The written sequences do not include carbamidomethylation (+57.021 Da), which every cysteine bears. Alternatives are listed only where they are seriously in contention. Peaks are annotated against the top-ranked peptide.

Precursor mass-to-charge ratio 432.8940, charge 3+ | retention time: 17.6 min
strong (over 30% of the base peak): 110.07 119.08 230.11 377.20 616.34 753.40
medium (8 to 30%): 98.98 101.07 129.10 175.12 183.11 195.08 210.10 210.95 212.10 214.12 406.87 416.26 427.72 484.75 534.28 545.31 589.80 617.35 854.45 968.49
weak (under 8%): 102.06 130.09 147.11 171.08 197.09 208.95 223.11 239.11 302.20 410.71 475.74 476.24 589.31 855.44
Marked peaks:
m/z 175.12: y1+ +R
m/z 416.26: y3+ +QL
m/z 545.31: y4+ +E
m/z 616.34: y5+ +A
m/z 753.40: y6+ +H
m/z 377.20: y6++
m/z 854.45: y7+ +T
m/z 427.72: y7++
m/z 968.49: y8+ +N
m/z 484.75: y8++
m/z 534.28: y9++ +V
m/z 230.11: b2+ +TQ
m/z 475.74: y8-H2O++
m/z 476.24: y8-NH3++
m/z 589.31: y10-H2O++
m/z 589.80: y10-NH3++
m/z 212.10: b2-H2O+
m/z 214.12: int(VN)
m/z 239.11: int(TH)
m/z 101.07: imm(Q)
m/z 102.06: imm(E)
m/z 110.07: imm(H)
Plausible peptides:
1) TQVNTHAEQLR, 0.99
Formula: C53H89N19O19
Monoisotopic mass: 1295.6582 Da
Precursor mass error: +1.5 ppm
Intensity explained: 66%
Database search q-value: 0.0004
Precursor neutral mass: 1295.660 Da
Residues whose order the peaks leave open: T1-Q2, Q9-L10

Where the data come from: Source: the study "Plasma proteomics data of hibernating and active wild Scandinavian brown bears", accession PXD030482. The sample derives from Ursus arctos arctos. Sample conditions: material: blood plasma (EDTA); extract: 50K MWCO filter permeate. Cleaved with trypsin. These are HCD spectra acquired on Q Exactive HF.